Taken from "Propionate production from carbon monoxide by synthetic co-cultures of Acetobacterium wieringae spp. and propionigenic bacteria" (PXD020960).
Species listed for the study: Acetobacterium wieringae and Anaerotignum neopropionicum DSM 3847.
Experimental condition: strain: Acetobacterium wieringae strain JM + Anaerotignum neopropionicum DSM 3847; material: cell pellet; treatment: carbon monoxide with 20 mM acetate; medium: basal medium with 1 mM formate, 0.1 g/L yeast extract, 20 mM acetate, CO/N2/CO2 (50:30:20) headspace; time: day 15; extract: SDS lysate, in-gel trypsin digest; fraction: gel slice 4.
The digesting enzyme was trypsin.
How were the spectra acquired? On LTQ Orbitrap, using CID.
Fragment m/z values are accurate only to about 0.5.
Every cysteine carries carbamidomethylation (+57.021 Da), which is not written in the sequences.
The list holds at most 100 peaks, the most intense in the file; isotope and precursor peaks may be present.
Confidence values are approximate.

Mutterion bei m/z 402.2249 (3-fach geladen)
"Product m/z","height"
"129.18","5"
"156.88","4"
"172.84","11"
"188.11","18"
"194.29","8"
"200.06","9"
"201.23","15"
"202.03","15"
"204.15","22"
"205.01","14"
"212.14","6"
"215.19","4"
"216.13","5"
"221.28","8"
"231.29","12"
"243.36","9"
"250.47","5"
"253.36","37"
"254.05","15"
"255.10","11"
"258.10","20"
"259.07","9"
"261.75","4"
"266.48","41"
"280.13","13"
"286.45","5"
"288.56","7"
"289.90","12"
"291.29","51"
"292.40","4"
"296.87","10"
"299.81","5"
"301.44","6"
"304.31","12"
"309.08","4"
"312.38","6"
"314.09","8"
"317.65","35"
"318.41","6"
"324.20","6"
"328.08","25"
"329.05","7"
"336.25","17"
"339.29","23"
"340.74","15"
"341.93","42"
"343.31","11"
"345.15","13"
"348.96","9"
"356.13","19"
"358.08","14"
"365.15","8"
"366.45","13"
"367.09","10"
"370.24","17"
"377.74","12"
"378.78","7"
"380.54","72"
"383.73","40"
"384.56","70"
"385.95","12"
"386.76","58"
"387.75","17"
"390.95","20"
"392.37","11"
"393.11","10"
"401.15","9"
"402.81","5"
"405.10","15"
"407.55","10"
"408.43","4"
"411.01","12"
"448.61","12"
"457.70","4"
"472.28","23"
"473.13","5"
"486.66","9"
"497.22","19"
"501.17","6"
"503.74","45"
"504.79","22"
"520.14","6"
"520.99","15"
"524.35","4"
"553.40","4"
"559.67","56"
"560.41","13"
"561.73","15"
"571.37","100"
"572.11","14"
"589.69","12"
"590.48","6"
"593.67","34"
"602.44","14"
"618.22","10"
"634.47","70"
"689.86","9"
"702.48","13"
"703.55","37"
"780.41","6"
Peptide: KDDIVMVISGK
Confidence: fair, 70%
Interpreted peaks:
129.18	y1-18
204.15	y2
216.13	a2
291.29	y3
317.65	y6^2
472.28	b4
473.13	b4 13C
553.40	b5-18
571.37	b5
634.47	y6
702.48	b6